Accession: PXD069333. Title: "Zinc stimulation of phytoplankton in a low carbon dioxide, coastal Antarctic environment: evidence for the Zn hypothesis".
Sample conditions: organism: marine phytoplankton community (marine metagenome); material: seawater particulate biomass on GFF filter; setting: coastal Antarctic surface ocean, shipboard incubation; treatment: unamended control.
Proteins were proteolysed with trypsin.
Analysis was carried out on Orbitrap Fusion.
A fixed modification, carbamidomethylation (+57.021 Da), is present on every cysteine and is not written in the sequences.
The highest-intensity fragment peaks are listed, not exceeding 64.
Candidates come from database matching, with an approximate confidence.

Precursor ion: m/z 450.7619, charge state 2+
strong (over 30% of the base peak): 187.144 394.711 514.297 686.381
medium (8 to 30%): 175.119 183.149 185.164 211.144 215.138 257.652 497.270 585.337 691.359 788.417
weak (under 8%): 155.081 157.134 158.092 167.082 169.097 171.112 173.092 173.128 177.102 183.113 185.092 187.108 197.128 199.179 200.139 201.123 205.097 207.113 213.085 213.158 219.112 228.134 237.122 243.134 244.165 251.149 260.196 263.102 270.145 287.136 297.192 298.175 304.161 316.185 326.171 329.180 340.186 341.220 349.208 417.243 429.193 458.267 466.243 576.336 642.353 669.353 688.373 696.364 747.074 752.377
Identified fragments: 175.119 y1 +R, 304.161 y2 +E, 417.243 y3 +L, 514.297 y4 +P, 257.652 y4++, 585.337 y5 +A, 686.381 y6 +T, 215.138 b2 +TL, 316.185 b3 +T, 158.092 y1-NH3, 287.136 y2-NH3, 497.270 y4-NH3, 669.353 y6-NH3, 197.128 b2-H2O, 298.175 b3-H2O, 187.144 a2, 155.081 int(TA-H2O), 169.097 int(AP), 173.092 int(TA), 183.149 int(PL-CO), 211.144 int(PL), 243.134 int(LE), 270.145 int(TAP), 340.186 int(PLE)
Sequences that fit:
  TLTAPLER, 99%
Modified residues: none
Chemical formula: C39H69N11O13
Calculated mass: 899.5076 Da
Precursor mass error: +1.8 ppm
Backbone bonds with an ion: 6 of 7